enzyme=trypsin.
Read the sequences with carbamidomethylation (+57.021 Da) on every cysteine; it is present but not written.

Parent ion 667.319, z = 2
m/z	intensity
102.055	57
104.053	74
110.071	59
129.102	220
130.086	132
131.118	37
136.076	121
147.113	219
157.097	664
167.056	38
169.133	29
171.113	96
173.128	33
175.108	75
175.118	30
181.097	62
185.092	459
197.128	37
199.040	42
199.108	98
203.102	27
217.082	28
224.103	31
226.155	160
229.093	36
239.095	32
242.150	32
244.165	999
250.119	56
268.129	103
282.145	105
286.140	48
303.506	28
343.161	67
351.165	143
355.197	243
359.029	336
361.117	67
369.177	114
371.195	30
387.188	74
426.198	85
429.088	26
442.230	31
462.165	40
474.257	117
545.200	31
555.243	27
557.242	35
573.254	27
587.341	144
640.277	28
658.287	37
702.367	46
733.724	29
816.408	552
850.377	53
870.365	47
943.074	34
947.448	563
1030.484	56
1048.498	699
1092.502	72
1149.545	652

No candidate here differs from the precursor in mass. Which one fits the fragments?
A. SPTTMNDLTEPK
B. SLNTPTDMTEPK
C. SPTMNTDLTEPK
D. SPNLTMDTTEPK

Choose A, SPTTMNDLTEPK.

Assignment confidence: 0.99
Annotated peaks: y2 at 244.165; y9 at 1048.498; a2 at 157.097; y10 at 1149.545; y8 at 947.448; y7 at 816.408; b2 at 185.092; y3-H2O at 355.197; y1-H2O at 129.102; y1 at 147.113; y2-H2O at 226.155; y5 at 587.341; y1-NH3 at 130.086; y4 at 474.257; b4-H2O at 369.177; b3-H2O at 268.129; int. PT at 199.108; int. PT-CO at 171.113; int. TT-CO at 175.108; b4 at 387.188; immonium M at 104.053; int. NDL at 343.161; int. MND at 361.117; int. PT-H2O at 181.097; immonium E at 102.055; y9-H2O at 1030.484; b3 at 286.140; y6 at 702.367; int. TMND at 462.165; int. TT at 203.102